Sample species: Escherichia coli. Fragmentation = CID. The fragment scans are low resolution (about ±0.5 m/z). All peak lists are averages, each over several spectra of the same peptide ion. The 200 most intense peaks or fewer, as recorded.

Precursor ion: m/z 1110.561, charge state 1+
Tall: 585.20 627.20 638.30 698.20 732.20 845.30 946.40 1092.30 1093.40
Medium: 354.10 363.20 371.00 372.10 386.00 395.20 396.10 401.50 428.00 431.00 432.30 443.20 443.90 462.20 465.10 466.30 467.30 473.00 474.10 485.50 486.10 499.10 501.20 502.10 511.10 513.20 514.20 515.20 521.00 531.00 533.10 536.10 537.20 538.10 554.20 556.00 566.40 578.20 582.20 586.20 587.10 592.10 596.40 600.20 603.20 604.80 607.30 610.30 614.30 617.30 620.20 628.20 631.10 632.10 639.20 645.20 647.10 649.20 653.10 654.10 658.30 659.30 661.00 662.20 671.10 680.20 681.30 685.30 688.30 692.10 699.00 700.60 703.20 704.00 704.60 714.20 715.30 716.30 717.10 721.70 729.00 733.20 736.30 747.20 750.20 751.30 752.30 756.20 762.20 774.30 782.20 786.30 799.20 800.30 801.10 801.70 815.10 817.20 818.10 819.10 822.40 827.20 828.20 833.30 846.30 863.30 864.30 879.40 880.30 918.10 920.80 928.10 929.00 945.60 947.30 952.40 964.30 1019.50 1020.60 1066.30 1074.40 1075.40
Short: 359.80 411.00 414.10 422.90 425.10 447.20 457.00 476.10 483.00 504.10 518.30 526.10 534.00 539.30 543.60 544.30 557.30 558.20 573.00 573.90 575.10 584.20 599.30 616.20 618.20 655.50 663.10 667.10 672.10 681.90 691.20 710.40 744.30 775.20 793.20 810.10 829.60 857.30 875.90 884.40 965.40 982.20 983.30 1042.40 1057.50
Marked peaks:
395.20: y3 +FTK
537.20: y5 +AA
638.30: y6 +T
751.30: y7 +L
822.40: y8 +A
879.40: y9 +G
645.20: b7
716.30: b8 +A
863.30: b9 +F
964.30: b10 +T
627.20: b7-H2O
698.20: b8-H2O
845.30: b9-H2O
946.40: b10-H2O
538.10: y5 iso1
628.20: b7-H2O iso1
639.20: y6 iso1
752.30: y7 iso1
846.30: b9-H2O iso1
864.30: b9 iso1
880.30: y9 iso1
947.30: b10-H2O iso1
965.40: b10 iso1
Interpretation: AC(+57.02)GALTAAFTK
ID confidence: 0.99
Modifications: carbamidomethylation on C2; Backbone bonds with an ion: 9 of 10; Order not shown by the fragments: A1-C2